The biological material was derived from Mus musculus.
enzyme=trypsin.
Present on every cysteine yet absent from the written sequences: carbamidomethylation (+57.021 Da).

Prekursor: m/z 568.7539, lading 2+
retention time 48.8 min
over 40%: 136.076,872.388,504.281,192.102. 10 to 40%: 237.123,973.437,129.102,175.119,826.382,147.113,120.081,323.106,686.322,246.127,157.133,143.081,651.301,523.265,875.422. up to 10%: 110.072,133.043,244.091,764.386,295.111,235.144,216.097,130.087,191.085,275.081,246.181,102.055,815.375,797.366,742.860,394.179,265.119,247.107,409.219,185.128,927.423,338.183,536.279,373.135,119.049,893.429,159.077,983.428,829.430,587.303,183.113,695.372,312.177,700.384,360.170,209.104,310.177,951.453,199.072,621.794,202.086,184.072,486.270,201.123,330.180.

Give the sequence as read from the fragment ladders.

At charge 2+, a precursor m/z of 568.7539 gives a neutral mass of 1135.493 Da.

Reading the y ions from the C-terminus, with water plus a proton (19.018) as the start:
y1 175.119: +156.101 = R
y2 338.183: +163.064 = Y
y3 409.219: +71.036 = A
y4 523.265: +114.046 = N
y5 686.322: +163.057 = Y
y6 815.375: +129.053 = a mass that would fit E
y7 872.388: +57.013 = G
y8 973.437: +101.049 = T
How far from the last y ion to MH+? 163.06 = Y

These steps get as far as YTG[gap 129.053]YNAYR, leaving the gaps open.

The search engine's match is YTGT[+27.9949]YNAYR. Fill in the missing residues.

The gap of 129.053 is T[+27.9949], calculated 129.043.
Calculated mass 1135.493 Da; observed 1135.493 Da.

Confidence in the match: strong, 90%
Ions assigned: 136.076 (imm Y), 872.388 (y7), 237.123 (a2), 973.437 (y8), 175.119 (y1), 686.322 (y5), 523.265 (y4), 815.375 (y6), 797.366 (y6-H2O), 265.119 (b2), 247.107 (b2-H2O), 409.219 (y3), 338.183 (y2), 159.077 (internal TG)